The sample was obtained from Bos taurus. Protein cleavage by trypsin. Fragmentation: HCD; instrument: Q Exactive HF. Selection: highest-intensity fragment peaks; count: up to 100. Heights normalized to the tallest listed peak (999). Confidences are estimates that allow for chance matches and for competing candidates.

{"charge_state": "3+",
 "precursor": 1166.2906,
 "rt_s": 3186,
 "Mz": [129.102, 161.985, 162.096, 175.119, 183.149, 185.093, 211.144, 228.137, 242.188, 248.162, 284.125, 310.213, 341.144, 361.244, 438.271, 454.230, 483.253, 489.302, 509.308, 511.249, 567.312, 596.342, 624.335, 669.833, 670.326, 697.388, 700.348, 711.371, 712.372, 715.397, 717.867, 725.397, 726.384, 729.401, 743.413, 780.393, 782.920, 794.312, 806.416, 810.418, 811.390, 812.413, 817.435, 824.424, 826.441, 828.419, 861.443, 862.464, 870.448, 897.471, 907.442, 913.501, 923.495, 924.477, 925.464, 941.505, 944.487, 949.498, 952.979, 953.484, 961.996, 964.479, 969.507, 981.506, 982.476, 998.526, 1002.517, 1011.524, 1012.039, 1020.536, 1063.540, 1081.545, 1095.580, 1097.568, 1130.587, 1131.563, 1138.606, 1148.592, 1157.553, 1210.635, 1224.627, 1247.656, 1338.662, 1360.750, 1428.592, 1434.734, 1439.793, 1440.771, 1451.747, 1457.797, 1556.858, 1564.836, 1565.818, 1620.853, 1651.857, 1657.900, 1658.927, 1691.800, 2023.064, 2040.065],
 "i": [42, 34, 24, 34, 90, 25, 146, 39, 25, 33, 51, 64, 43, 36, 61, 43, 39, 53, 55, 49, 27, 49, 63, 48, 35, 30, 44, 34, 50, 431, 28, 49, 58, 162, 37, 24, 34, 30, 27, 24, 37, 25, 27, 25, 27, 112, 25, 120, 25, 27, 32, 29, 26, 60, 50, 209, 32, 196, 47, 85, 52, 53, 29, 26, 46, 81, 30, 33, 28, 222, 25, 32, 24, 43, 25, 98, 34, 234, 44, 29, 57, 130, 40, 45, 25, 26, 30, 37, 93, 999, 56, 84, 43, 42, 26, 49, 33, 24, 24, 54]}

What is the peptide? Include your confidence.
1. IKQESNQIGPEGGILSSTTVPLVQASFPEGALTK (99%)

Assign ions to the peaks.
y2 at 248.162; y3 at 361.244; y5 at 489.302; y7 at 715.397; y8 at 862.464; y9 at 949.498; y10 at 1020.536; y11 at 1148.592; y12 at 1247.656; y12++ at 624.335; y13 at 1360.750; y14 at 1457.797; y14++ at 729.401; y15 at 1556.858; y16 at 1657.900; y18++ at 923.495; b2 at 242.188; b7 at 828.419; b8 at 941.505; b9 at 998.526; b10 at 1095.580; b11 at 1224.627; b13 at 1338.662; b13++ at 669.833; b14 at 1451.747; b14++ at 726.384; b15 at 1564.836; b15++ at 782.920; b16 at 1651.857; b16++ at 826.441; b20 at 2040.065; y1-H2O at 129.102; y7-H2O at 697.388; y10-H2O at 1002.517; y11-H2O at 1130.587; y11-NH3 at 1131.563; y14-H2O at 1439.793; y14-NH3 at 1440.771; b7-H2O at 810.418; b7-NH3 at 811.390; b8-NH3 at 924.477; b9-NH3 at 981.506; b14-NH3 at 1434.734; b14-NH3++ at 717.867; b16-H2O++ at 817.435; b17-NH3++ at 861.443; b19-H2O++ at 961.996; b20-H2O++ at 1011.524; internal PL-CO at 183.149; internal PL at 211.144; internal GPE at 284.125; internal VPL at 310.213; internal GPEG at 341.144; internal PLVQ at 438.271; internal PEGGI at 454.230; internal PLVQA at 509.308; internal PEGGIL at 567.312; internal PLVQAS at 596.342

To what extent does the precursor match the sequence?
The expected m/z is 1166.2893, making the error +1.1 ppm.

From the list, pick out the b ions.
b2, b7, b8, b9, b10, b11, b13, b14, b15, b16 and b20.